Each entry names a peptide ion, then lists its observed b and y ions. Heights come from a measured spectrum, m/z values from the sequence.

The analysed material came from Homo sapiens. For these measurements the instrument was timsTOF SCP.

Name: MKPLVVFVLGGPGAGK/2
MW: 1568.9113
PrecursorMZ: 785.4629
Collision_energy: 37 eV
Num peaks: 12
357.195 65 b(3)
429.246 86 y(5)
486.267 67 y(6)
543.289 100 y(7)
569.348 65 b(5)
656.373 49 y(8)
755.441 78 y(9)
902.509 69 y(10)
1001.578 87 y(11)
1027.637 93 b(9)
1100.646 78 y(12)
1310.783 80 y(14)

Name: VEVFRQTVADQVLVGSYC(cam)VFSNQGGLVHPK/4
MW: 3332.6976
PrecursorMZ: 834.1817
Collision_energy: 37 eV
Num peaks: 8
381.224 58 y(3)
480.293 48 y(4)
573.301 96 b(10)^2+
707.420 55 y(7)
803.396 50 y(14)^2+
860.462 52 b(7)
924.957 100 y(17)^2+
959.531 52 b(8)

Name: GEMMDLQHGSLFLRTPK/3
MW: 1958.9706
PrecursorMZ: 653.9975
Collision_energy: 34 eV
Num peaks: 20
318.112 44 b(3)
345.213 37 y(3)
381.237 65 y(6)^2+
437.779 50 y(7)^2+
449.152 27 b(4)
501.314 20 y(4)
509.806 65 y(9)^2+
564.179 40 b(5)
578.335 68 y(10)^2+
614.398 29 y(5)
642.365 42 y(11)^2+
698.907 9 y(12)^2+
756.420 100 y(13)^2+
761.467 35 y(6)
821.940 83 y(14)^2+
874.551 50 y(7)
887.461 49 y(15)^2+
1018.604 24 y(9)
1086.434 34 b(10)
1155.663 38 y(10)

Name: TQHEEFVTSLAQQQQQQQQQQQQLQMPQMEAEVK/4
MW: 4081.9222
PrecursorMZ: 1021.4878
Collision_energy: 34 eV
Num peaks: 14
466.231 64 y(8)^2+
531.752 90 y(9)^2+
575.304 49 y(5)
595.781 49 y(10)^2+
622.301 57 b(11)^2+
706.344 41 y(6)
716.352 42 y(12)^2+
750.360 100 b(13)^2+
834.403 20 y(7)
844.411 49 y(14)^2+
871.394 56 b(7)
931.455 13 y(8)
1062.496 43 y(9)
1512.735 52 y(25)^2+

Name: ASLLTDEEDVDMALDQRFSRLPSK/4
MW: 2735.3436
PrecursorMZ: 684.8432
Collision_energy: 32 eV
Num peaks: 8
486.292 90 b(5)
559.825 49 y(9)^2+
601.319 69 b(6)
617.339 100 y(10)^2+
774.919 87 y(13)^2+
881.967 74 y(15)^2+
939.481 55 y(16)^2+
1073.500 46 b(10)

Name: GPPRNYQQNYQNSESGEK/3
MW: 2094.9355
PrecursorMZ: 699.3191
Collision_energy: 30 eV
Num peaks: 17
333.177 25 y(3)
408.235 23 b(4)
439.696 49 y(8)^2+
471.233 46 b(8)^2+
528.255 100 b(9)^2+
636.284 49 y(6)
685.342 54 b(6)
706.308 33 y(12)^2+
730.837 22 b(12)^2+
750.326 67 y(7)
774.353 42 b(13)^2+
813.400 35 b(7)
878.385 22 y(8)
971.438 44 y(16)^2+
1041.448 37 y(9)
1055.502 27 b(9)
1155.491 11 y(10)

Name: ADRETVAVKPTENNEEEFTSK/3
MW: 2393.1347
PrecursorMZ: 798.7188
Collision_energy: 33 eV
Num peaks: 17
335.193 62 y(3)
372.188 80 b(7)^2+
421.722 91 b(8)^2+
485.769 54 b(9)^2+
534.296 86 b(10)^2+
573.263 72 b(5)
649.341 42 b(12)^2+
672.331 50 b(6)
712.812 79 y(12)^2+
743.368 34 b(7)
842.437 85 b(8)
911.447 97 y(16)^2+
970.532 100 b(9)
983.432 42 y(8)
1026.492 52 y(18)^2+
1081.006 69 b(19)^2+
1097.475 21 y(9)